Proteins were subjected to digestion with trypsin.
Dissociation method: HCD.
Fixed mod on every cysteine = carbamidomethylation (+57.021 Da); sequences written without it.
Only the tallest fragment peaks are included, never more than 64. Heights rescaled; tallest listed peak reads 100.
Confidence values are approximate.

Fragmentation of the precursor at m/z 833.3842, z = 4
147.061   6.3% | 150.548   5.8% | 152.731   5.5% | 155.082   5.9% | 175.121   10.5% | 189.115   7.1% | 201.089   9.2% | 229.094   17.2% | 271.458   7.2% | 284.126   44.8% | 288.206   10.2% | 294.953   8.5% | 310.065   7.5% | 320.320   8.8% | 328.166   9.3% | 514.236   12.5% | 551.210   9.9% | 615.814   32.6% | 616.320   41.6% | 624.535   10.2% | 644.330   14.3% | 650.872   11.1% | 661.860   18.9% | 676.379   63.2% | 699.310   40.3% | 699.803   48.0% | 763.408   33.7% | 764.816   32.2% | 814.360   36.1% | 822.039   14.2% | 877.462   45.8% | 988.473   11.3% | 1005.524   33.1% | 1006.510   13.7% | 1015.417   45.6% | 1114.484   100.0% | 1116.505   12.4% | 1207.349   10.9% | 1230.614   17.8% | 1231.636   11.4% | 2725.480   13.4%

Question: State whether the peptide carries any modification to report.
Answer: Negative.

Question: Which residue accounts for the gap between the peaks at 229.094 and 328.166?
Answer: The spacing of 99.072 matches valine (V), whose residue mass is 99.068.

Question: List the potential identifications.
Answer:
  NNVGERDDDVPADMVAEESGPGAQNSPYQLR, probability 99%

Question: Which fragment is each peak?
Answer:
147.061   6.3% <unassigned> | 150.548   5.8% <unassigned> | 152.731   5.5% <unassigned> | 155.082   5.9% <GP internal> | 175.121   10.5% <y1+> | 189.115   7.1% <unassigned> | 201.089   9.2% <AE internal> | 229.094   17.2% <b2+> | 271.458   7.2% <unassigned> | 284.126   44.8% <PAD internal> | 288.206   10.2% <y2+> | 294.953   8.5% <unassigned> | 310.065   7.5% <unassigned> | 320.320   8.8% <unassigned> | 328.166   9.3% <b3+> | 514.236   12.5% <b5+> | 551.210   9.9% <unassigned> | 615.814   32.6% <y11++> | 616.320   41.6% <y11++ M+1> | 624.535   10.2% <unassigned> | 644.330   14.3% <y12++> | 650.872   11.1% <unassigned> | 661.860   18.9% <unassigned> | 676.379   63.2% <y5+> | 699.310   40.3% <b13++> | 699.803   48.0% <unassigned> | 763.408   33.7% <y6+> | 764.816   32.2% <b14++> | 814.360   36.1% <b15++> | 822.039   14.2% <unassigned> | 877.462   45.8% <y7+> | 988.473   11.3% <y8-NH3+> | 1005.524   33.1% <y8+> | 1006.510   13.7% <unassigned> | 1015.417   45.6% <b9+> | 1114.484   100.0% <b10+> | 1116.505   12.4% <unassigned> | 1207.349   10.9% <unassigned> | 1230.614   17.8% <y11+> | 1231.636   11.4% <unassigned> | 2725.480   13.4% <unassigned>

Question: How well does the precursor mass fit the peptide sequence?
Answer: The theoretical m/z is 833.3786, which gives an error of +6.7 ppm.